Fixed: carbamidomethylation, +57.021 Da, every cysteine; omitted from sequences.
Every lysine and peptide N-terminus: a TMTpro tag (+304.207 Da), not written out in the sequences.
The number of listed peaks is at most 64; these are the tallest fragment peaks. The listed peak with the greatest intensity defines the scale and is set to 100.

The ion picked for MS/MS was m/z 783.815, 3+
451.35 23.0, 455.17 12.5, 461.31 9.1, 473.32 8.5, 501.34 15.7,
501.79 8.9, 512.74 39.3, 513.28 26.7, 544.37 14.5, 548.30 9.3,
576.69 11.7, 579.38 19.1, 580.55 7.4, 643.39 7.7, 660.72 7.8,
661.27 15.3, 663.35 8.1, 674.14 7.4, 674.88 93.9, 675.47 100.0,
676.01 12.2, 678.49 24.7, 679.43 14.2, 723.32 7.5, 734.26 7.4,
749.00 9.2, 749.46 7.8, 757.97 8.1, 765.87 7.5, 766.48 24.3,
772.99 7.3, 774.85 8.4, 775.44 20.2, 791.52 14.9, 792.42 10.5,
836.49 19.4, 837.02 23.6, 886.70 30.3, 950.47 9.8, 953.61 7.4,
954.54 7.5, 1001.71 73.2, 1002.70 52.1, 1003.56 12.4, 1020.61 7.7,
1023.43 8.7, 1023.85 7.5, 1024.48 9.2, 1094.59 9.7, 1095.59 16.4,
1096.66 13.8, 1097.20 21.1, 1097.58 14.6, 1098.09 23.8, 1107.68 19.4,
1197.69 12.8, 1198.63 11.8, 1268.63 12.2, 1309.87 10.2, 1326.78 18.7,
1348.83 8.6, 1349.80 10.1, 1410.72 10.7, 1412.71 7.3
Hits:
1) GKDDQPVPLIVQK (firm)
Bonds covered: 8 of 12
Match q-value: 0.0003
Source protein: Arginine--tRNA ligase (argS, A0A291QCZ5)
Location: 304-316
Species: Streptomyces formicae
Residues whose order the peaks leave open: G1-D4, P6-V7
Fragment ions:
- 451.35: y1
- 501.34: y6²⁺
- 512.74: b4²⁺
- 579.38: y2
- 580.55: y2+i
- 674.88: b7²⁺
- 678.49: y3
- 679.43: y3+i
- 723.32: b8²⁺
- 766.48: a2
- 791.52: y4
- 836.49: b10²⁺
- 1001.71: y6
- 1002.70: y6+i
- 1024.48: b4
- 1197.69: y8
- 1198.63: y8+i
- 1348.83: b7

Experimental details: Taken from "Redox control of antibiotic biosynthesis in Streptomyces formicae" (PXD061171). The biological source of the sample is Streptomyces formicae. Experimental condition: material: whole-cell biomass; medium: SFM agar; time: 5 days growth. Cleaved with trypsin. Fragmentation by CID; spectra measured on Orbitrap Eclipse. Fragment tolerance: 0.5 m/z.